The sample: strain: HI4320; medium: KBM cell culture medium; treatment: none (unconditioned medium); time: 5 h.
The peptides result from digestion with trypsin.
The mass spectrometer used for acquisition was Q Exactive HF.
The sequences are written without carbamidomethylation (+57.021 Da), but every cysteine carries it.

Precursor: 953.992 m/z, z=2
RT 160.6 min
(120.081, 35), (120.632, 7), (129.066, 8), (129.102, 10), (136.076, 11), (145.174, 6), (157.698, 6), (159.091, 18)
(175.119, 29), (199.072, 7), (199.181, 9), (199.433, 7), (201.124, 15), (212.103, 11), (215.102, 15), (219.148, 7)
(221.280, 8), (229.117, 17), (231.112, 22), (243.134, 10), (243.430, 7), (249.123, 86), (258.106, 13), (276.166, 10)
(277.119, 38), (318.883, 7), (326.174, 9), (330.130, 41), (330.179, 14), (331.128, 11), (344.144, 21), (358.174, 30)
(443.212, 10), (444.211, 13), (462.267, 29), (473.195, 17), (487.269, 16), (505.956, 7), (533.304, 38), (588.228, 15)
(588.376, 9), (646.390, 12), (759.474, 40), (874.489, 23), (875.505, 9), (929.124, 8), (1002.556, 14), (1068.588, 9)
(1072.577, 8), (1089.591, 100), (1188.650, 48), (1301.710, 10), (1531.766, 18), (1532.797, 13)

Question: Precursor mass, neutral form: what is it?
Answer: Multiplying (m/z − 1.00728) by 2 gives a neutral mass of 1905.969 Da.

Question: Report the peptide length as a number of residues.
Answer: Length: 17 residues.

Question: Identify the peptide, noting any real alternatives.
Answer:
- EFVDDLVSQDLIASVTR (near certain, 99%)

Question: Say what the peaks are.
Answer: 1089.591 is y10; 249.123 is a2; 1188.650 is y11; 330.130 is internal VDD; 759.474 is y7; 533.304 is y5; 277.119 is b2; 120.081 is immonium F; 358.174 is b3-H2O; 175.119 is y1; 462.267 is y4; 874.489 is y8; 344.144 is internal DDL; 229.117 is internal DL; 588.228 is b5-H2O; 215.102 is internal VD; 201.124 is internal VT; 1002.556 is y9; 444.211 is internal SQDL; 646.390 is y6; 276.166 is y2; 443.212 is internal VDDL; 1072.577 is y10-NH3

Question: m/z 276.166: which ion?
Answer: m/z 276.166 is y2: the last 2 residues (TR), charge 1+.

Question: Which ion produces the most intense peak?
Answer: The signal at m/z 1089.591 is annotated y10: the last 10 residues (SQDLIASVTR), charge 1+.

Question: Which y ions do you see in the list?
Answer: y1, y2, y4, y5, y6, y7, y8, y9, y10 and y11.